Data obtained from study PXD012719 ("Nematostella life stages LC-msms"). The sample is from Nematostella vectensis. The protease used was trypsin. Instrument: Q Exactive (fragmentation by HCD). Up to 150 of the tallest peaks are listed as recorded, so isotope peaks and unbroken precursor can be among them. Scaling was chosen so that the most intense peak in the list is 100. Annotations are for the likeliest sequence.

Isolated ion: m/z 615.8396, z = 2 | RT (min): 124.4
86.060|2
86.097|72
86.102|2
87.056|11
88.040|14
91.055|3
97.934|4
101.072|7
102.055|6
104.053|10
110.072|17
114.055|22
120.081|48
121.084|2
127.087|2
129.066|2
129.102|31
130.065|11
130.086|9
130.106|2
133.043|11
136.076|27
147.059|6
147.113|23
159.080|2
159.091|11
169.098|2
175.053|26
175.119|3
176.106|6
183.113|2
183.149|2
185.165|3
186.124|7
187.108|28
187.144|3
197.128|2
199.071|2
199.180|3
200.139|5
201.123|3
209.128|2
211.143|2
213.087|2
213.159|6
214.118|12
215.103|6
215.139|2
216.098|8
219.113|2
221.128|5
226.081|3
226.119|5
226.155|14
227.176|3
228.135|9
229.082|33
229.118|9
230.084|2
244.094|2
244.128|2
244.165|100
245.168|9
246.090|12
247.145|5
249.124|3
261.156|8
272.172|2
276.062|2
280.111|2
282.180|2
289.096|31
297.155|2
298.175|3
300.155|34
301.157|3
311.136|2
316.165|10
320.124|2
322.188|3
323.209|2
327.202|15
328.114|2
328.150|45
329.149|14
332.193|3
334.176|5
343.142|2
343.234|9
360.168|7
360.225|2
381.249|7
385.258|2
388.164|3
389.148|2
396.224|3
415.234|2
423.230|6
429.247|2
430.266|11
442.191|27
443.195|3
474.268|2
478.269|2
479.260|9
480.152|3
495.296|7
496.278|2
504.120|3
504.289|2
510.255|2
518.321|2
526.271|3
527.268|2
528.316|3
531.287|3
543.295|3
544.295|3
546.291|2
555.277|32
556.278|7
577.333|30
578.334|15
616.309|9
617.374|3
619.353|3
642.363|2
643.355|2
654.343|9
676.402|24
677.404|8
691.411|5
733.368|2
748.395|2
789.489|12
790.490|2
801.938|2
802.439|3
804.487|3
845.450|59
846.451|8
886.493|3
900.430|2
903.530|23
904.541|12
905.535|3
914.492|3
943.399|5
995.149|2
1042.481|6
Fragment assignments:
ion	m/z
y1+ +K	147.11
y2+ +P	244.17
y3+ +V	343.23
y4+ +S	430.27
y5+ +F	577.33
y6+ +V	676.40
y7+ +L	789.49
y8+ +N	903.53
b1+ +[Acetyl]-A	114.06
b2+ +D	229.08
b3+ +V	328.15
b4+ +N	442.19
b5+ +L	555.28
b6+ +V	654.34
y1-H2O+	129.10
y1-NH3+	130.09
y2-H2O+	226.16
a1+	86.06
a3+	300.16
int(SV-H2O)	169.10
int(LV-CO)	185.17
int(VN-CO)	186.12
int(SV)	187.11
int(VP)	197.13
int(NL-CO)	200.14
int(LV)	213.16
int(VN)	214.12
int(DV)	215.10
int(NL)	228.14
int(VF)	247.15
int(VFS-H2O)	316.17
int(VNL)	327.20
int(VFS)	334.18
int(NLVF)	474.27
immonium L/I	86.10
immonium N	87.06
immonium D	88.04
immonium F	120.08
immonium F M+1	121.08
y1-H2O+ M+1	130.11
b2+ M+1	230.08
y2+ M+1	245.17
a3+ M+1	301.16
b4+ M+1	443.20
b5+ M+1	556.28
y5+ M+1	578.33
y6+ M+1	677.40
y7+ M+1	790.49
Putative IDs:
1) [Acetyl]-ADVNLVFSVPK, probability 0.99
Mods: acetylation on the N-terminus | Monoisotopic mass: 1229.6656 Da | Precursor error: -0.8 ppm | Share of listed intensity explained: 60% | Bonds covered: 10 of 10 | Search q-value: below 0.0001 | Protein match: Uncharacterized protein (NEMVEDRAFT_v1g103525, A7S3X4) | Protein positions: 2-12 | Protein's organism: Nematostella vectensis | Measured neutral mass: 1229.665 Da | Order not fixed by the main ion series: none